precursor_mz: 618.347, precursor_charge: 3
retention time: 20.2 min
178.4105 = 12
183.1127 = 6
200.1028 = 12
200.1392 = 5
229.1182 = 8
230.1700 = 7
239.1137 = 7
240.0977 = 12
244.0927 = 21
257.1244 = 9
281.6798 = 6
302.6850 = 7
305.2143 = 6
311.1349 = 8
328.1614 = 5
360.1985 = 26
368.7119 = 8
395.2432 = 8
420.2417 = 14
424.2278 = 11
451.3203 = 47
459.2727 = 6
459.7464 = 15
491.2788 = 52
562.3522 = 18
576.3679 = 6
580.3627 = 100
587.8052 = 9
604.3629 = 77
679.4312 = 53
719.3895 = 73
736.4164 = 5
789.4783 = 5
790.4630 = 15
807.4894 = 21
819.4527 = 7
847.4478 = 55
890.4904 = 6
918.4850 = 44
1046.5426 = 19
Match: [+304.2071]-DALDQAQQVEK[+304.2071]
Posterior probability: 99%
Modified residues: a TMTpro tag on the N-terminus and a TMTpro tag on K11 | Chemical formula: C67[13C]14H135N17[15N]4O27 | Monoisotopic mass: 1852.0187 Da | Explained intensity: 83% | Bonds covered: 10 of 10 | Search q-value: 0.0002 | Source protein: CAP-Gly domain-containing linker protein 2 (CLIP2, Q9UDT6) | Residues: 999-1009 | Precursor neutral mass: 1852.019 Da | Stretches of unproven order: none
Marked peaks: [(200.1028, "int QA"), (229.1182, "int LD"), (244.0927, "int DQ"), (257.1244, "int QQ"), (281.6798, "y(2)-18^2"), (305.2143, "tag ion"), (328.1614, "int QAQ"), (395.2432, "y(4)-18^2"), (420.2417, "b(1)"), (451.3203, "y(1)"), (459.2727, "y(5)-18^2"), (491.2788, "b(2)"), (562.3522, "y(2)-18"), (576.3679, "a(3)"), (580.3627, "y(2)"), (604.3629, "b(3)"), (679.4312, "y(3)"), (719.3895, "b(4)"), (789.4783, "y(4)-18"), (790.4630, "y(4)-17"), (807.4894, "y(4)"), (819.4527, "a(5)"), (847.4478, "b(5)"), (890.4904, "a(6)"), (918.4850, "b(6)"), (1046.5426, "b(7)")]

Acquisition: Organism: Homo sapiens. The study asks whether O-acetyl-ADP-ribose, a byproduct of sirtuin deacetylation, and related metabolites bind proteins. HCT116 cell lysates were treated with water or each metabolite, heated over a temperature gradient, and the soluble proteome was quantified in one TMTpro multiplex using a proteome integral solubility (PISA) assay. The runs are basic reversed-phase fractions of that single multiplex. Experimental condition: strain: HCT116; material: cell lysate; extract: soluble fraction after 48-58 °C heat gradient; multiplexed treatments: water control, O-acetyl-ADP-ribose, ADP-ribose, nicotinamide, NAD, AMP (1 mM each). Cleavage enzyme: trypsin. MS instrument: Orbitrap Fusion Lumos | fragmentation: HCD.